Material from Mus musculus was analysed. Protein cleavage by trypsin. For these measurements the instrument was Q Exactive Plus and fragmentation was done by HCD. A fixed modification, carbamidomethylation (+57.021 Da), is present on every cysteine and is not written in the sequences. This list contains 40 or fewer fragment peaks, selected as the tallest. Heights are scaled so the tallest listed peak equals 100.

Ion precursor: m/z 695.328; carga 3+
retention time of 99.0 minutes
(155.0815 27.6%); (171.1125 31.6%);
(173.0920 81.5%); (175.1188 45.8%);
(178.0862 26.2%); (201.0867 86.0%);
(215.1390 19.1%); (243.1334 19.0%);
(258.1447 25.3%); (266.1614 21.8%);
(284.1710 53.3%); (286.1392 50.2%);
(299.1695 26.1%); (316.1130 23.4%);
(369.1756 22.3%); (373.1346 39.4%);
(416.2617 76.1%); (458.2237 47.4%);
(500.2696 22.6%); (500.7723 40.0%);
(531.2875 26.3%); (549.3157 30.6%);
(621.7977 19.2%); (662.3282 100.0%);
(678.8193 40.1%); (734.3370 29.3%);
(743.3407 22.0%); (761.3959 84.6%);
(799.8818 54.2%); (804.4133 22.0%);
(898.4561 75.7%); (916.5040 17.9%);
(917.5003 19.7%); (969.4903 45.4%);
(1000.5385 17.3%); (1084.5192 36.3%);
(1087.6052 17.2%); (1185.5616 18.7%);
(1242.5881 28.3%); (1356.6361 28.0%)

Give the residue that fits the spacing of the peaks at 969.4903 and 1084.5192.
That is a gap of 115.0289, so it matches aspartate (D) (residue mass 115.0269).

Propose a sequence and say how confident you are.
AEDGILENGTDAHVMDLQR
Conf.: 99%

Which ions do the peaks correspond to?
171.1125 [int(GI)]; 173.0920 [a(2)]; 175.1188 [y(1)]; 201.0867 [b(2)]; 215.1390 [int(LE-28)]; 243.1334 [int(LE)]; 286.1392 [int(DGI)]; 316.1130 [b(3)]; 373.1346 [b(4)]; 416.2617 [y(3)]; 531.2875 [y(4)]; 621.7977 [y(11)^2+]; 662.3282 [y(5)]; 678.8193 [y(12)^2+]; 734.3370 [y(13)-18^2+]; 743.3407 [y(13)^2+]; 761.3959 [y(6)]; 799.8818 [y(14)^2+]; 898.4561 [y(7)]; 969.4903 [y(8)]; 1084.5192 [y(9)]; 1185.5616 [y(10)]; 1242.5881 [y(11)]; 1356.6361 [y(12)]

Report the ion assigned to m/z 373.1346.
It is b(4) at m/z 373.1346: the first 4 residues (AEDG), charge 1+.

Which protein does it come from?
Isoform 2 of Leucine-rich repeat flightless-interacting protein 1 (Lrrfip1, Q3UZ39-2), residues 513 to 531; it is shared, with other genes numbering 2.

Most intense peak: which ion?
The peak at m/z 662.3282 is assigned to y(5), which represents the last 5 residues (MDLQR), charge 1+.

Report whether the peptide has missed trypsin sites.
Missed sites: 0.